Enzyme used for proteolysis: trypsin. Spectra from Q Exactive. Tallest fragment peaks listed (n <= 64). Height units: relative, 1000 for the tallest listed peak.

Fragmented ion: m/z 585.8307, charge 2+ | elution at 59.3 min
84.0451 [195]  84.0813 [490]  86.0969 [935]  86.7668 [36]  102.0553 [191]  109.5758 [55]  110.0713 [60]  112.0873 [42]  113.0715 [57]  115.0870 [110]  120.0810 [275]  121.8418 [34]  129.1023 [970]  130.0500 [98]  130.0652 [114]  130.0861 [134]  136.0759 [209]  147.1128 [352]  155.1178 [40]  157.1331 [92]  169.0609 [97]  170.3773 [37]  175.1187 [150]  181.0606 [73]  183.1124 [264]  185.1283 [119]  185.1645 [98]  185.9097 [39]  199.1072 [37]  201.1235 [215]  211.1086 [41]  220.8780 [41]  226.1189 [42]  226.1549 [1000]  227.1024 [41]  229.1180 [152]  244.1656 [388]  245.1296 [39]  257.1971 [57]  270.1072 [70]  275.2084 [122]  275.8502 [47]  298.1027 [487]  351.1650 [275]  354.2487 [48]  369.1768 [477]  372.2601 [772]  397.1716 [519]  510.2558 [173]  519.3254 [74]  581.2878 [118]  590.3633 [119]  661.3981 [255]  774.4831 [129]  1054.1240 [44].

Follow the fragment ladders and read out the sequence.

Precursor m/z 585.8307, charge 2+, neutral mass 1169.647 Da.

Take water plus a proton (19.018) as the start and read the y series from the C-terminus:
y1 147.1128: +128.0950 = K
y2 275.2084: +128.0956 = K
y3 372.2601: +97.0517 = P
y4 519.3254: +147.0653 = F
y5 590.3633: +71.0379 = A
y6 661.3981: +71.0348 = A
y7 774.4831: +113.0850 = L/I
Remaining mass between the last y ion and MH+: 396.17 = a gap, not read here

b series, N-terminal residue first, counted from a proton (1.007):
b? 169.0609: +168.0536 = a gap, not read here
b? 298.1027: +129.0418 = E
b? 397.1716: +99.0689 = V
b? 510.2558: +113.0842 = L/I
b? 581.2878: +71.0320 = A

Reading, N- to C-terminus: [168.0536 Da]EVLAAFPKK (unresolved stretches are given as masses). Read L as L or I.

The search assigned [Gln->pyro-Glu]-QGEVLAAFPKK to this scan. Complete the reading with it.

Gap 168.0536 -> [Gln->pyro-Glu]-QG (168.053)
Calculated mass 1169.644 Da; observed 1169.647 Da.

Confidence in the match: confident, 99%
Explained peaks: a1+ = 84.0451, imm. K-NH3 = 84.0813, imm. L/I = 86.0969, imm. E = 102.0553, imm. F = 120.0810, y1-H2O+ = 129.1023, y1-NH3+ = 130.0861, y1+ = 147.1128, int(LA-CO) = 157.1331, b2+ = 169.0609, int(LA) = 185.1283, int(EV-CO) = 201.1235, int(EV-H2O) = 211.1086, int(PK) = 226.1549, int(EV) = 229.1180, int(FP) = 245.1296, y2-H2O+ = 257.1971, a3+ = 270.1072, y2+ = 275.2084, b3+ = 298.1027, y3-H2O+ = 354.2487, a4+ = 369.1768, y3+ = 372.2601, b4+ = 397.1716, b5+ = 510.2558, y4+ = 519.3254, b6+ = 581.2878, y5+ = 590.3633, y6+ = 661.3981, y7+ = 774.4831